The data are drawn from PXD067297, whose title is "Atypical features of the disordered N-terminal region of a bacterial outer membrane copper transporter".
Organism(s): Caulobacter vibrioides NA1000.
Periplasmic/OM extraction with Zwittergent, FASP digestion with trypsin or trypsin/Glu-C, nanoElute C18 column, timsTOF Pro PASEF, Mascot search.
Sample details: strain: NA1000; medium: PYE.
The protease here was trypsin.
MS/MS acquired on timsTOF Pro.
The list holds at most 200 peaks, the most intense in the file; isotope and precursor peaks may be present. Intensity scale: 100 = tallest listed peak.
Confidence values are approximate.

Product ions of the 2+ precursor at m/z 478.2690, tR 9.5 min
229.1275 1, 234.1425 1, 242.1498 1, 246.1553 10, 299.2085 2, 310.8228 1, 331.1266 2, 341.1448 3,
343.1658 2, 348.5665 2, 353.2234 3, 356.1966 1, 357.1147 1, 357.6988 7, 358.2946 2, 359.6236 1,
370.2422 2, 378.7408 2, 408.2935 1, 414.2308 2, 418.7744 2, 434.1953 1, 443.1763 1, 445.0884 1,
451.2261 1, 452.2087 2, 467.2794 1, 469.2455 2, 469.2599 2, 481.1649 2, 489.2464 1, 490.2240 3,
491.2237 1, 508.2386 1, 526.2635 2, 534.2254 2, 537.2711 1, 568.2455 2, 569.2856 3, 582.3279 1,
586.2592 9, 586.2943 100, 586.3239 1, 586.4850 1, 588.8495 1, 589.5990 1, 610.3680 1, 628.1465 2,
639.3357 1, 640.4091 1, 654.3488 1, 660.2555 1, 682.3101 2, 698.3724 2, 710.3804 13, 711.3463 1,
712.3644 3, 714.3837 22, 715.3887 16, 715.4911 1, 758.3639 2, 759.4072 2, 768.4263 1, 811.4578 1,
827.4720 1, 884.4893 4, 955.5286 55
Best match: AGIKPQDAR
Confidence: high, 99%
PTMs: none
Chemical formula: C40H70N14O13
Theoretical neutral mass: 954.5247 Da
Protein: MAPEG family protein (CCNA_03010, A0A0H3CC08)
Protein's organism: Caulobacter vibrioides
Precursor neutral mass: 954.523 Da
Order taken from the database: Q6-D7, A8-R9
Matched peaks: 229.1275 y2-NH3 | 242.1498 b3 | 246.1553 y2 | 299.2085 GIK internal | 341.1448 PQD internal | 343.1658 y3-H2O | 353.2234 b4-NH3 | 357.6988 y6++ | 370.2422 b4 | 414.2308 y7++ | 469.2599 precursor-H2O++ | 489.2464 y4 | 586.2943 y5 | 710.3804 b7 | 714.3837 y6 | 715.3887 y6 isotope | 827.4720 y7 | 884.4893 y8 | 955.5286 precursor